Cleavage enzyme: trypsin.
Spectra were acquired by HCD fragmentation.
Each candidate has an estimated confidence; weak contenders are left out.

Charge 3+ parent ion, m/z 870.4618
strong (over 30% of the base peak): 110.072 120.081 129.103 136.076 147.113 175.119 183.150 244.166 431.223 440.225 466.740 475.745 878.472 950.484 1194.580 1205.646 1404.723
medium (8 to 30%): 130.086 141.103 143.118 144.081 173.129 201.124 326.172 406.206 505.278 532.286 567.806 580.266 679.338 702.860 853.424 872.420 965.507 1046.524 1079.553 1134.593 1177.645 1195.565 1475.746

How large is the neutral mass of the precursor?
2608.364 Da, found by subtracting 1.00728 from the m/z and multiplying the difference by 3.

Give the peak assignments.
431.223 b8-18^2
1404.723 y13
466.740 b9-18^2
475.745 b9^2
110.072 imm(H)
136.076 imm(Y)
1205.646 b12
175.119 y1
440.225 b8^2
950.484 b9
878.472 y8
1194.580 y11
1079.553 y10
965.507 y9
1177.645 a12
1134.593 b11
326.172 PID internal
406.206 y4
702.860 y13^2
532.286 b10^2
567.806 b11^2
173.129 VT-28 internal
580.266 b5
505.278 y5
201.124 VT internal
1475.746 y14

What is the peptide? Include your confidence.
RGHNDVVTAIAAPIDNSPYIVSGSR (0.90)